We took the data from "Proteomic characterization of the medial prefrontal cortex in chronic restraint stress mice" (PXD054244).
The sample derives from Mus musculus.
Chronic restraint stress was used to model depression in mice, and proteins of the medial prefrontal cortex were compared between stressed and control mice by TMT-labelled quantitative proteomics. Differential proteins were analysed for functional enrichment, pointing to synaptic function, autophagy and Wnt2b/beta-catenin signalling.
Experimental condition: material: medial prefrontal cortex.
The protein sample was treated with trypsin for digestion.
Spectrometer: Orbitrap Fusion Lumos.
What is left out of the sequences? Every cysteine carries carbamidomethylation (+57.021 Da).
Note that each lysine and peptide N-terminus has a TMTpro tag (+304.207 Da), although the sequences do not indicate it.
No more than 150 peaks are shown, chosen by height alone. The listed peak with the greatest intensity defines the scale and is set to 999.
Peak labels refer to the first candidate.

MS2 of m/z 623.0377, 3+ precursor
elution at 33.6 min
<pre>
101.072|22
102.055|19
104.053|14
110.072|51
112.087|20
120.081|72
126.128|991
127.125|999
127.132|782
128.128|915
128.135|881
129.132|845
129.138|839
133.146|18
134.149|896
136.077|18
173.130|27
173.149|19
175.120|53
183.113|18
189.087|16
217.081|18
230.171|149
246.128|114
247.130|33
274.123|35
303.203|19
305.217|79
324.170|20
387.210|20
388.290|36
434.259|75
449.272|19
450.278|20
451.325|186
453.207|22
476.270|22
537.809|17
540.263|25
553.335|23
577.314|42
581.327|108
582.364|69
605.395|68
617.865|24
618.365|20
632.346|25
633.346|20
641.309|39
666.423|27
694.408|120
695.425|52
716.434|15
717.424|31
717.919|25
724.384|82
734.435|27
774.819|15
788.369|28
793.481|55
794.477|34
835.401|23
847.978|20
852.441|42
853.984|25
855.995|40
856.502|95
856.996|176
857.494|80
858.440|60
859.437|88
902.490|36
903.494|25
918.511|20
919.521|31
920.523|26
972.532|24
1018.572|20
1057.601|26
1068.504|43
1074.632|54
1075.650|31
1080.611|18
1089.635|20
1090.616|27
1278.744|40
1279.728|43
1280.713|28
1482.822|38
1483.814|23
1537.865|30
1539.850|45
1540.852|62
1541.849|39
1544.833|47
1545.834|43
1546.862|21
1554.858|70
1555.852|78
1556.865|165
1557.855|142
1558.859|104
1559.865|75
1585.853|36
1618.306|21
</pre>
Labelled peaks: y1 +K (451.325); y3 +PG (605.395); y3++ (303.203); y4 +E (734.435); y7 +PSR (1074.632); y7++ (537.809); y10++ +FLV (717.424); b1 +E (434.259); b2 +F (581.327); b3 +L (694.408); b4 +V (793.481); y4-H2O (716.434); y7-NH3 (1057.601); a2 (553.335); a3 (666.423); immonium E (102.055); immonium R-NH3 (112.087); immonium F (120.081); whole tag (305.217); reporter ion (126.128); reporter ion (127.125); reporter ion (127.132); reporter ion (128.128); reporter ion (128.135); reporter ion (129.132); reporter ion (129.138); reporter ion (133.146); reporter ion (134.149)
Rank 1: EFLVPSREPGK - confident
Mods: only the fixed ones
Chemical formula: C73[13C]14H141N17[15N]4O23
Monoisotopic mass: 1866.0860 Da
Mass error: +2.8 ppm
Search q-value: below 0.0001
From protein: Aspartate--tRNA ligase, mitochondrial (Dars2, Q8BIP0)
Protein's organism: Mus musculus
Stretches of unproven order: P5-R7, P9-G10